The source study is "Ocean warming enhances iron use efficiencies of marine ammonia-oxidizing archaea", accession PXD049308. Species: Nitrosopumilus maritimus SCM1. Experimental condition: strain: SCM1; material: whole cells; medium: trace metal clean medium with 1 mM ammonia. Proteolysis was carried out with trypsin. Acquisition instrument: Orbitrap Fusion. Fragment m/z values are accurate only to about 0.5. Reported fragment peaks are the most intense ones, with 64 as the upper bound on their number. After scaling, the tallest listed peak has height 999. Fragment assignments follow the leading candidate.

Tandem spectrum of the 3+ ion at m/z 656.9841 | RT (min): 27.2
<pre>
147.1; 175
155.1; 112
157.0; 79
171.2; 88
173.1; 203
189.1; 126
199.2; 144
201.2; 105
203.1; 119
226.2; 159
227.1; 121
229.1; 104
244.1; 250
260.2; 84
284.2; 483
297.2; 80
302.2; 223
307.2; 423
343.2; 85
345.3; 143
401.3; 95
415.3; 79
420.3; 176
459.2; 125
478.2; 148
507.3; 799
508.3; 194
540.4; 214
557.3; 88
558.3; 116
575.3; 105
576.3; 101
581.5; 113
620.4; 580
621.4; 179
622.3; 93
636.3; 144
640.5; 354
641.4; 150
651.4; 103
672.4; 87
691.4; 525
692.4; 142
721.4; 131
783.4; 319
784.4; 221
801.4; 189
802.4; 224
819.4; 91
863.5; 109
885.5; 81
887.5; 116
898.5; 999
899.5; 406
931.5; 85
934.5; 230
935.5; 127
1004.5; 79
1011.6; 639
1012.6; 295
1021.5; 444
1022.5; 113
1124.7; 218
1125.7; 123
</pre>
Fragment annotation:
507.3 → y4
620.4 → y5
691.4 → y6
1021.5 → y9
307.2 → y2
783.4 → b8-18
244.1 → b3
934.5 → y8
802.4 → y7-17
540.4 → b6-18
173.1 → b2
508.3 → y4 13C
801.4 → b8
621.4 → y5 13C
420.3 → y3
147.1 → y1
226.2 → b3-18
692.4 → y6 13C
935.5 → y8 13C
459.2 → b5
558.3 → b6
1022.5 → y9 13C
155.1 → b2-18
863.5 → y15^2+
819.4 → y7
672.4 → b7
1004.5 → y9-17
Peptide: ATANTVNEFSDQAISIC[+57.0215]K
Reliability: 0.99
Molecular formula: C82H133N23O31S | Calculated mass: 1967.9259 Da | Explained intensity: 48% | Bonds covered: 15 of 17 | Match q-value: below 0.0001 | Protein match: Phosphoglycerate mutase (Nmar_0537, A9A220) | Residues: 211-228 | Protein's organism: Nitrosopumilus maritimus | Observed mass: 1967.930 Da